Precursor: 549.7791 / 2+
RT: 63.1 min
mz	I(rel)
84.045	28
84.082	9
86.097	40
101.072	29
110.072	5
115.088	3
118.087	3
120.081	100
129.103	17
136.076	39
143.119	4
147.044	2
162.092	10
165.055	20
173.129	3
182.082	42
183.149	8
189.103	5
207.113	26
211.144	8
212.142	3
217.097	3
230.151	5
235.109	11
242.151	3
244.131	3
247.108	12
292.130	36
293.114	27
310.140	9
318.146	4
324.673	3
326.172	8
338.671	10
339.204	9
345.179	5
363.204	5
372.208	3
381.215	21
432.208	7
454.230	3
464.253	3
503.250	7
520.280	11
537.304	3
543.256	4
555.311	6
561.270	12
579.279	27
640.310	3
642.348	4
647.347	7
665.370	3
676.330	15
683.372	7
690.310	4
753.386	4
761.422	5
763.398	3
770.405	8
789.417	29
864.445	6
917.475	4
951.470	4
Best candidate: FSTKDPLQY
Confidence: 99%
Modified residues: none
Formula: C51H75N11O16
Calculated monoisotopic mass: 1097.5393 Da
Precursor mass error: +3.9 ppm
Share of listed intensity explained: 78%
Cleavages seen: 8 of 8
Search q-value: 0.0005
Protein match: Zinc finger protein 518B (ZNF518B, Q9C0D4)
Taxon: Homo sapiens
Order taken from the database: none
Explained peaks:
* 84.045 = imm(Q-NH3)
* 84.082 = imm(K-NH3)
* 86.097 = imm(L/I)
* 101.072 = imm(Q)
* 120.081 = imm(F)
* 136.076 = imm(Y)
* 182.082 = y1
* 183.149 = int. PL-CO
* 207.113 = a2
* 211.144 = int. PL
* 212.142 = int. TK-H2O
* 217.097 = b2-H2O
* 230.151 = int. TK
* 235.109 = b2
* 242.151 = int. LQ
* 244.131 = int. KD
* 292.130 = y2-H2O
* 293.114 = y2-NH3
* 310.140 = y2
* 318.146 = b3-H2O
* 326.172 = int. DPL
* 338.671 = b6++
* 339.204 = int. PLQ
* 345.179 = int. TKD
* 432.208 = int. STKD
* 454.230 = int. DPLQ
* 464.253 = b4
* 503.250 = y4-NH3
* 520.280 = y4
* 561.270 = b5-H2O
* 579.279 = b5
* 676.330 = b6
* 761.422 = a7
* 763.398 = y6
* 789.417 = b7
* 864.445 = y7
* 917.475 = b8
* 951.470 = y8

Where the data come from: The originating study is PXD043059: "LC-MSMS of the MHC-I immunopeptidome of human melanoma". This one is from Homo sapiens. The sample: extract: MHC class I immunoprecipitated peptides. Digestion enzyme: none used. Analysis was carried out on orbitrap.